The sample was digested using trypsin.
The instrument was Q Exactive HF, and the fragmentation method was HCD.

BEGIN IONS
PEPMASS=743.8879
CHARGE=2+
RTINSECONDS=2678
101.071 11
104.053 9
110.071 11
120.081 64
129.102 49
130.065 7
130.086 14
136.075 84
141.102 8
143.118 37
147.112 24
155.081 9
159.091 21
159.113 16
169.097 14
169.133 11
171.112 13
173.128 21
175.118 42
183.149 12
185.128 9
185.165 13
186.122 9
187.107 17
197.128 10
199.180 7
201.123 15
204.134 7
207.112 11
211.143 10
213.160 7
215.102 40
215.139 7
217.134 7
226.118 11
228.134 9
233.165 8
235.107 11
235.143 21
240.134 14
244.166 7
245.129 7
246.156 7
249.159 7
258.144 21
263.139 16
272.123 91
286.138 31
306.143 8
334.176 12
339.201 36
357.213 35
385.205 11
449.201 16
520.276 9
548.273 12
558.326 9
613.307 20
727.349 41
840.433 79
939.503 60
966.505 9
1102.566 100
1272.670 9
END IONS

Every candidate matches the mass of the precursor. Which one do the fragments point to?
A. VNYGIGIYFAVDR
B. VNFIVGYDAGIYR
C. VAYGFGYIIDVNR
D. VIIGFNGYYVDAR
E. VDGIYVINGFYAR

Candidate E: VDGIYVINGFYAR. The number of matched b and y ions is 1 for A, 1 for B, 3 for C, 3 for D and 12 for E.

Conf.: 99%
Interpreted peaks: [(120.081, "F immonium"), (136.075, "Y immonium"), (143.118, "internal GI-CO"), (171.112, "internal GI"), (175.118, "y1"), (185.165, "internal VI-CO"), (187.107, "a2"), (207.112, "internal YA-CO"), (213.160, "internal VI"), (215.102, "b2"), (228.134, "internal IN"), (235.107, "internal YA"), (235.143, "internal YV-CO"), (246.156, "y2"), (263.139, "internal YV"), (272.123, "b3"), (286.138, "internal DGI"), (334.176, "internal GIY"), (357.213, "a4"), (385.205, "b4"), (449.201, "internal DGIY"), (520.276, "a5"), (548.273, "b5"), (613.307, "y5"), (727.349, "y6"), (840.433, "y7"), (939.503, "y8"), (1102.566, "y9"), (1272.670, "y11")]